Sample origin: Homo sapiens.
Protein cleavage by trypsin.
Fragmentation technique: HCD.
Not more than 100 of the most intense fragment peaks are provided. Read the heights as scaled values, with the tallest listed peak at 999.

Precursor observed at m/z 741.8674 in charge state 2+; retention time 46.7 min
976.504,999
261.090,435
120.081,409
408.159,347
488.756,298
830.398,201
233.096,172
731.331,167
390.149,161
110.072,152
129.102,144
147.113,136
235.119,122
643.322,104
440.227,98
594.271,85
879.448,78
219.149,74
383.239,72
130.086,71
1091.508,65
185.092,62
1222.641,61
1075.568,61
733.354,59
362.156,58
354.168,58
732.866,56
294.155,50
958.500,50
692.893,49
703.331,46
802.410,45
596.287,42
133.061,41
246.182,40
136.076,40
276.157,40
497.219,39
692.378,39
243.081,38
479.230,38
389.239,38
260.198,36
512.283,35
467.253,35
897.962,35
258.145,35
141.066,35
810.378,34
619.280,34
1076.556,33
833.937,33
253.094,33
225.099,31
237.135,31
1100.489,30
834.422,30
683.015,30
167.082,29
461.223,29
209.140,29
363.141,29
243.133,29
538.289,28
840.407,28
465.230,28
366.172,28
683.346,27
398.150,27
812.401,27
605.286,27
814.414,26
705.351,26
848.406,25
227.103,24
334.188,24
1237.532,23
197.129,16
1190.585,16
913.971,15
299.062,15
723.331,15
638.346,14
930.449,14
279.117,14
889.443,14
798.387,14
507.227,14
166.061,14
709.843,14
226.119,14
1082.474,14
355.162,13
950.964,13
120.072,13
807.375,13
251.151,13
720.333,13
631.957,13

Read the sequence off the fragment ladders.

The uncharged mass of the precursor at m/z 741.8674 (2+) is 1481.720 Da.

Reading the y ions from the C-terminus, with water plus a proton (19.018) as the start:
y1 147.113: +128.095 = K
y2 246.182: +99.069 = V
y3 383.239: +137.057 = H
y4 512.283: +129.044 = E
y5 643.322: +131.039 = M
y7 879.448: +236.126 = a gap that may be H + V (this step gives no order)
y8 976.504: +97.056 = P
y9 1075.568: +99.064 = V
y10 1222.641: +147.073 = F
From the final y ion to the full peptide (MH+): 260.09 = a gap that may be E + M (this step gives no order)

b series | from N-terminus | start H+ (1.007):
b2 261.090: +260.083 = a gap that may be E + M (this step gives no order)
b3 408.159: +147.069 = F
b4 507.227: +99.068 = V
b? 840.407: +333.180 = a gap, left open
b? 1100.489: +260.082 = a gap that may be E + M (this step gives no order)
Whole peptide (MH+, less water) minus the last b ion: 364.23 = a gap, left open

Result: <gap 260.083>FVP<gap 236.126>MEHVK, incomplete where a mass is shown.

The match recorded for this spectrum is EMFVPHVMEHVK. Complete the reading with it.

- EM: calculated 260.083, observed 260.083
- HV: calculated 236.127, observed 236.126
Peptide mass: 1481.716 Da (calculated).

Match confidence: 0.99
Identified fragments: 110.072 [imm. H] | 120.081 [imm. F] | 129.102 [y_1-H2O] | 130.086 [y_1-NH3] | 147.113 [y_1] | 197.129 [int VP] | 209.140 [int HV-CO] | 233.096 [a_2] | 235.119 [int PH] | 237.135 [int HV] | 243.081 [b_2-H2O] | 246.182 [y_2] | 261.090 [b_2] | 279.117 [int MF] | 334.188 [int VPH] | 383.239 [y_3] | 390.149 [b_3-H2O] | 398.150 [int MEH] | 408.159 [b_3] | 440.227 [y_7^2] | 465.230 [int PHVM] | 479.230 [a_4] | 488.756 [y_8^2] | 497.219 [int HVME] | 507.227 [b_4] | 512.283 [y_4] | 538.289 [y_9^2] | 594.271 [int PHVME] | 619.280 [b_10^2] | 643.322 [y_5] | 723.331 [b_6-H2O] | 731.331 [int PHVMEH] | 732.866 [precursor-H2O^2] | 733.354 [precursor-NH3^2] | 840.407 [b_7] | 879.448 [y_7] | 958.500 [y_8-H2O] | 976.504 [y_8] | 1075.568 [y_9] | 1082.474 [b_9-H2O] | 1100.489 [b_9] | 1222.641 [y_10]